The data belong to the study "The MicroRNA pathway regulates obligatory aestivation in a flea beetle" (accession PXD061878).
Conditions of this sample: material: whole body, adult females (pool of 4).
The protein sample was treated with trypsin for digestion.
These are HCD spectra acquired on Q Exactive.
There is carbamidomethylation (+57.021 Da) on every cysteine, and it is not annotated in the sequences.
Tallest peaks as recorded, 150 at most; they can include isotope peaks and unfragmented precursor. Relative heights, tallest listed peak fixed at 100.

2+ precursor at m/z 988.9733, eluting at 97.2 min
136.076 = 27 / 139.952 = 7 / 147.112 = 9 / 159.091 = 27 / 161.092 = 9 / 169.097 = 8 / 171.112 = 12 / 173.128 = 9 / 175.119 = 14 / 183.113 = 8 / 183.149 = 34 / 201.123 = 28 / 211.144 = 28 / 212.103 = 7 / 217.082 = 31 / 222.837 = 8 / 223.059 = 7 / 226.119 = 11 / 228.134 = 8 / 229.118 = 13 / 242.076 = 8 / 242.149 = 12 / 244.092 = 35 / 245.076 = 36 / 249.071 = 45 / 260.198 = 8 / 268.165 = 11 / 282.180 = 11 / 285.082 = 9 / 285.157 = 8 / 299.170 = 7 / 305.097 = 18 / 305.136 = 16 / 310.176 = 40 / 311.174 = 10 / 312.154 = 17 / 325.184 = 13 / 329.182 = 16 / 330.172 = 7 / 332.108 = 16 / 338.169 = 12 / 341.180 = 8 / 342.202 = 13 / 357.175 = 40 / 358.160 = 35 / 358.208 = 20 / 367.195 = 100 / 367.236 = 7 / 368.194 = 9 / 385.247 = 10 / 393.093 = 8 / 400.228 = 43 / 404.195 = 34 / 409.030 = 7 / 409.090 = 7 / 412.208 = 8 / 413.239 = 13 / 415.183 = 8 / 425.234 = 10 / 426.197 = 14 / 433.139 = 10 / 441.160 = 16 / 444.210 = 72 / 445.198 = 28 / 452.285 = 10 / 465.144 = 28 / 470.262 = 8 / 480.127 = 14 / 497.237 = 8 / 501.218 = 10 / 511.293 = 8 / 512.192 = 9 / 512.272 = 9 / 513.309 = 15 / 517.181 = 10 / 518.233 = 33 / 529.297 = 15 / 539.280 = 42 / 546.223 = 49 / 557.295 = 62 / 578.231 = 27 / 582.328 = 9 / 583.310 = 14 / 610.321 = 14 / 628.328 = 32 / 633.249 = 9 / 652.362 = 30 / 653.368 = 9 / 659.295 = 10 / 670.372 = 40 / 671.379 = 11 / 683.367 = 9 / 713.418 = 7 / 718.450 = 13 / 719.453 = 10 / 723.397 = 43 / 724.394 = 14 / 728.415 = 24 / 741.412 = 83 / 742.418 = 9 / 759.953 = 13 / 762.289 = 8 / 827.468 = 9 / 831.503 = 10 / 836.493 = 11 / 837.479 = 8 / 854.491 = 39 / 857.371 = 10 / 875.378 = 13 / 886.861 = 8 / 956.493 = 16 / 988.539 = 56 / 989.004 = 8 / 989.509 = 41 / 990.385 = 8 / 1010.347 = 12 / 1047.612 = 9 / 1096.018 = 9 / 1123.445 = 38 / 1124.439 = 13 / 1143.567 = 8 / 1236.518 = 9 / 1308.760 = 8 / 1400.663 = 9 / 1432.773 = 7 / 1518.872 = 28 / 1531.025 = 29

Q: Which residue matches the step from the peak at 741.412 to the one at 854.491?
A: The gap amounts to 113.079; the matching residue is leucine or isoleucine (L/I) at residue mass 113.084.

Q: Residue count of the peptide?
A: It has 18 residues.

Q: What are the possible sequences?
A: {"SLQDIIAILGMDELSEDD": 0.99}

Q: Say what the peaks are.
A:
| m/z | ion |
|---|---|
| 173.128 | a2 |
| 183.113 | b2-H2O |
| 201.123 | b2 |
| 249.071 | y2 |
| 311.174 | b3-H2O |
| 312.154 | b3-NH3 |
| 329.182 | b3 |
| 332.108 | int SED |
| 342.202 | int DII |
| 357.175 | int LQD |
| 358.160 | int DEL |
| 413.239 | int DIIA |
| 426.197 | b4-H2O |
| 433.139 | int GMDE |
| 444.210 | b4 |
| 465.144 | y4 |
| 470.262 | int LQDI |
| 529.297 | a5 |
| 539.280 | b5-H2O |
| 557.295 | b5 |
| 578.231 | y5 |
| 652.362 | b6-H2O |
| 653.368 | b6-H2O iso1 |
| 670.372 | b6 |
| 671.379 | b6 iso1 |
| 713.418 | a7 |
| 723.397 | b7-H2O |
| 724.394 | b7-H2O iso1 |
| 741.412 | b7 |
| 742.418 | b7 iso1 |
| 836.493 | b8-H2O |
| 837.479 | b8-NH3 |
| 854.491 | b8 |
| 1010.347 | y9 |
| 1123.445 | y10 |
| 1124.439 | y10 iso1 |
| 1236.518 | y11 |

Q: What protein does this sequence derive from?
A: ATP synthase subunit beta (PSYICH_LOCUS10510, A0A9P0GE64), residues 423 to 440.

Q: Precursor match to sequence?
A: The mass error is +1.2 ppm, as the calculated m/z is 988.9721.

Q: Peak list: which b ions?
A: b2, b3, b4, b5, b6, b7 and b8.